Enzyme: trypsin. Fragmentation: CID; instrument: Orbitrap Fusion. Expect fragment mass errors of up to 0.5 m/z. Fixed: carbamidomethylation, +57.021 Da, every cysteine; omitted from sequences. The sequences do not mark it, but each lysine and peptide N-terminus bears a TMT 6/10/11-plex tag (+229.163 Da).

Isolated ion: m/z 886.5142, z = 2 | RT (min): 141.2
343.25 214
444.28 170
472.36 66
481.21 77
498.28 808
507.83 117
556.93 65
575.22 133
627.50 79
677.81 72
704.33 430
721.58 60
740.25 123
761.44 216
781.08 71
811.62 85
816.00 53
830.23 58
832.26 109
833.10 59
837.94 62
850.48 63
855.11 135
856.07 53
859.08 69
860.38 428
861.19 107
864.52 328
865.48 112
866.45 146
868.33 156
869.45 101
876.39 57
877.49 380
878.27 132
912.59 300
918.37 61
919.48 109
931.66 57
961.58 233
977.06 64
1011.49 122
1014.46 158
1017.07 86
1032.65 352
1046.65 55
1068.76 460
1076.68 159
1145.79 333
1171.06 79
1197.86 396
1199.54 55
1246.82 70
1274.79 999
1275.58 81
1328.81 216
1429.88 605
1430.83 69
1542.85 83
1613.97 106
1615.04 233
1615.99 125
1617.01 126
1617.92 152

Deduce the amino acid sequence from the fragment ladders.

Precursor at m/z 886.5142 and 2+, hence neutral mass 1771.014 Da.

Stepping through the y ions from the C-terminus, beginning from water plus a proton (19.018):
y(n) 498.28: +479.26 = a gap (residues unknown)
y(n) 627.50: +129.22 = E
y(n) 740.25: +112.75 = L/I
y(n) 811.62: +71.37 = A
y(n) 912.59: +100.97 = T
y(n) 1011.49: +98.90 = V
y(n) 1068.76: +57.27 = G
y(n) 1197.86: +129.10 = E
y(n) 1328.81: +130.95 = M
y(n) 1429.88: +101.07 = T
Step from the last y ion to MH+: 342.14 = L/I with the terminal +229.16

Start at 1.007 (a proton) and follow the b series from the N-terminus:
b1 343.25: +342.24 = L/I with the terminal +229.16
b2 444.28: +101.03 = T
b3 575.22: +130.94 = M
b4 704.33: +129.11 = E
b5 761.44: +57.11 = G
b6 860.38: +98.94 = V
b7 961.58: +101.20 = T
b8 1032.65: +71.07 = A
b9 1145.79: +113.14 = L/I
b10 1274.79: +129.00 = E
Beyond the last b ion, up to the whole peptide (MH+, less water): 479.22 = a gap (residues unknown)

Reading, N- to C-terminus: LTMEGVTALE(479.26 Da) (unresolved stretches are given as masses). Any L could be I.

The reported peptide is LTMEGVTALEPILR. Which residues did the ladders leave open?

The gap of 479.26 is PILR, calculated 479.322.
The peptide's calculated mass is 1771.012 Da.

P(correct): 99%
Assigned peaks: 498.28 -> y4, 627.50 -> y5, 740.25 -> y6, 811.62 -> y7, 912.59 -> y8, 1011.49 -> y9, 1068.76 -> y10, 1197.86 -> y11, 1328.81 -> y12, 1429.88 -> y13, 343.25 -> b1, 444.28 -> b2, 575.22 -> b3, 704.33 -> b4, 761.44 -> b5, 860.38 -> b6, 961.58 -> b7, 1032.65 -> b8, 1145.79 -> b9, 1274.79 -> b10, 1014.46 -> b8-H2O, 1246.82 -> a10, 877.49 -> prec-H2O 2+, 861.19 -> b6 M+1, 1430.83 -> y13 M+1